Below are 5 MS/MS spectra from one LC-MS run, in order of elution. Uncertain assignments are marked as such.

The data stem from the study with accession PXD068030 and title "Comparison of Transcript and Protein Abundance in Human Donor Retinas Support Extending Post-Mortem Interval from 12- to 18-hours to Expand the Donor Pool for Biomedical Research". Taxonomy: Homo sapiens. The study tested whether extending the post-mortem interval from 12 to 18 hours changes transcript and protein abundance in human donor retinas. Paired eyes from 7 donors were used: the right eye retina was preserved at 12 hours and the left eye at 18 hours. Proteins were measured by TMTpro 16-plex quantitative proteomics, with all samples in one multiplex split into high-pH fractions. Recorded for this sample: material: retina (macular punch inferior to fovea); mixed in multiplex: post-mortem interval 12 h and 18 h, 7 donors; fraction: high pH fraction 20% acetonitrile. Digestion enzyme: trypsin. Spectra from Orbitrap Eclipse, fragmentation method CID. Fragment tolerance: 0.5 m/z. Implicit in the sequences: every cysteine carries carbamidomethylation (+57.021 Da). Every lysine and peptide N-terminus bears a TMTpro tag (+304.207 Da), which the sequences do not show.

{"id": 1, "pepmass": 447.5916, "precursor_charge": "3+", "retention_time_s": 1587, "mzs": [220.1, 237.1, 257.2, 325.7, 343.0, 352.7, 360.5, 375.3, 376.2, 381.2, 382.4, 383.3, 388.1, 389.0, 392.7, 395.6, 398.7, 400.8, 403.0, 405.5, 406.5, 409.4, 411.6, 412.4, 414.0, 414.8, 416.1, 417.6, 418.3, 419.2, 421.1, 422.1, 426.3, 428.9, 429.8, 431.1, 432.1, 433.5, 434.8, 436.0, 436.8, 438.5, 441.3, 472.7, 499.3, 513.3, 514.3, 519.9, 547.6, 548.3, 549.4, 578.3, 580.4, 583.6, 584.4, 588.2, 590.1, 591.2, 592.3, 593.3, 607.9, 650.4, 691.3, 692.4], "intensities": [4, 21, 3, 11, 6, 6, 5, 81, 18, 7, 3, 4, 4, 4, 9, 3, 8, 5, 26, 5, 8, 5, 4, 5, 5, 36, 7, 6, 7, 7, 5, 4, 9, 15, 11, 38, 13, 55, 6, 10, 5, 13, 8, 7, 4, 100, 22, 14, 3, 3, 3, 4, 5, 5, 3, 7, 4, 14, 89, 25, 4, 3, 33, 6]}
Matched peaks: none made
Proposed peptide: none found

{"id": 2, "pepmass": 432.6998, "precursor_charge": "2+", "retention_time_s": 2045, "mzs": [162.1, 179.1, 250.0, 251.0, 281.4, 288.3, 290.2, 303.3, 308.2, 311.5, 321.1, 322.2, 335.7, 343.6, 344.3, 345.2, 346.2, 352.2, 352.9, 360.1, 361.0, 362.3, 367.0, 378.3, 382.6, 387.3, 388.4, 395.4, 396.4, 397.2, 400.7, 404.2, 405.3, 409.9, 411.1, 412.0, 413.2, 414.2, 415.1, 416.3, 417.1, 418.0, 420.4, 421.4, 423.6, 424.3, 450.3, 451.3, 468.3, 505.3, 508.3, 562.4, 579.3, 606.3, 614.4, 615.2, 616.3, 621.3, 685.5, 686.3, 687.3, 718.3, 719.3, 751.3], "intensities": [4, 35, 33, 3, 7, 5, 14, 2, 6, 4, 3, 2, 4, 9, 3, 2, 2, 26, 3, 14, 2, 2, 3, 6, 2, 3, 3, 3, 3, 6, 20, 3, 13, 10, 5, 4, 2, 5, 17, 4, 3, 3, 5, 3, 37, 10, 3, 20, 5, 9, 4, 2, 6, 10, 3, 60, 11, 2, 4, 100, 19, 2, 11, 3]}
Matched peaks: none made
Proposed peptide: none found

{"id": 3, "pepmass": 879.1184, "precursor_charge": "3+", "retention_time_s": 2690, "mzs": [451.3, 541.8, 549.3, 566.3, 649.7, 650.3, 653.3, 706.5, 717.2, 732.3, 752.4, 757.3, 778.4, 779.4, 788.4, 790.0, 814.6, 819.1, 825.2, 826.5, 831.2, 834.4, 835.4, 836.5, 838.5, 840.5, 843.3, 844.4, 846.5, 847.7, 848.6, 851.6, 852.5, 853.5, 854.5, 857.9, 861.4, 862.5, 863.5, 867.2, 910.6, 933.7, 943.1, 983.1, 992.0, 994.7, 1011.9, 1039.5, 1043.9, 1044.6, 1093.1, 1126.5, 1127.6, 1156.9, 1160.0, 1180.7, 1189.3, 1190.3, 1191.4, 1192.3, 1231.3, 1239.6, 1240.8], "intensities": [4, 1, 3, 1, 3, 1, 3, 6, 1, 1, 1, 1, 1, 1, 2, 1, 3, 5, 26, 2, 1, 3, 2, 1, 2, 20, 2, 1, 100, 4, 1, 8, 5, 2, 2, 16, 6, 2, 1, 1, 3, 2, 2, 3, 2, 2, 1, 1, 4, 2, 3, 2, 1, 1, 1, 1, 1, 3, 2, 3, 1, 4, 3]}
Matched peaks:
- 451.3: y(1)
- 653.3: y(3)
- 910.6: y(6)
- 1126.5: y(8)
- 1239.6: y(9)
- 706.5: b(7)-98(2+)
- 814.6: b(9)-98(2+)
- 983.1: b(12)-18(2+)
- 846.5: precursor-98(3+)
- 1127.6: y(8) M+1
- 1240.8: y(9) M+1
Proposed peptide: EDTKM[Oxidation]S[Phospho]ISEGTVSDK - 0.95
Elemental formula: C89[13C]21H187N20[15N]6O42PS
Mass error: +2.0 ppm
Share of listed intensity explained: 45%
From protein: Microtubule-associated protein 1B (MAP1B, P46821)
Stretches of unproven order: E1-S6, S8-E9, G10-V12, S13-D14

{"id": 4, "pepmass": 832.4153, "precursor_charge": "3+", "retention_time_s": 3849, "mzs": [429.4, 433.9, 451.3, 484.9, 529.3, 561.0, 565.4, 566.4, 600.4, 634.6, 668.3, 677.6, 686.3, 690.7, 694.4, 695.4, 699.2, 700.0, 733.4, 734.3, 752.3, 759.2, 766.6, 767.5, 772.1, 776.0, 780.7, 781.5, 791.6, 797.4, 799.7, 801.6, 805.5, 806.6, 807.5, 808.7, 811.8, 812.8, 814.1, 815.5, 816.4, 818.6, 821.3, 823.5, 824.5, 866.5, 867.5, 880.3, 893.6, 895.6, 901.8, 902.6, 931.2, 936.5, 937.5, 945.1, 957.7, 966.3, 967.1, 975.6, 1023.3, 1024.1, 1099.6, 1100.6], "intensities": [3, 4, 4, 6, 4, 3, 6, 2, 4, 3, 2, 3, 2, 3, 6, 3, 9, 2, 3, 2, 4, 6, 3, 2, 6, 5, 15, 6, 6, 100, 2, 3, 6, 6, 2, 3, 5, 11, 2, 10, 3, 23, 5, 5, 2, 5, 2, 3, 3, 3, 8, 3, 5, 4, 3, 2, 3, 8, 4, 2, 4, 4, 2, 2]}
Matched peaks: none made
Proposed peptide: unidentified

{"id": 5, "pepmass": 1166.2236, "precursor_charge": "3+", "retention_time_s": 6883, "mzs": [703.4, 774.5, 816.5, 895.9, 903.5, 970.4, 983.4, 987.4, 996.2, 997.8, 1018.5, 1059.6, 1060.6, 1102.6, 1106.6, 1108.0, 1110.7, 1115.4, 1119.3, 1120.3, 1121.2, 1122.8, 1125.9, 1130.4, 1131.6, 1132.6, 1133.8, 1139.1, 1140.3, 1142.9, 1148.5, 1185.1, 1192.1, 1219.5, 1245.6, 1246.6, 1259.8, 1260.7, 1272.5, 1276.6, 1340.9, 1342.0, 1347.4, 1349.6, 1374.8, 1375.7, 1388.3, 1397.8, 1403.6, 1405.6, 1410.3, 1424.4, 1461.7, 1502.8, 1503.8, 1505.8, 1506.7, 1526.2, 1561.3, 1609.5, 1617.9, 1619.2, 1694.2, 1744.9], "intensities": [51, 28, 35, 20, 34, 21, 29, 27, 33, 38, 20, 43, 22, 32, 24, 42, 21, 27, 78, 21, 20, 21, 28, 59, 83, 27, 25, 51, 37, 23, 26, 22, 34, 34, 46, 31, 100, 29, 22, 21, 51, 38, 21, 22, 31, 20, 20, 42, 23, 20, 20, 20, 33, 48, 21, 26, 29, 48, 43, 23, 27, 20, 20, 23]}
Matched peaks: none made
Proposed peptide: not identified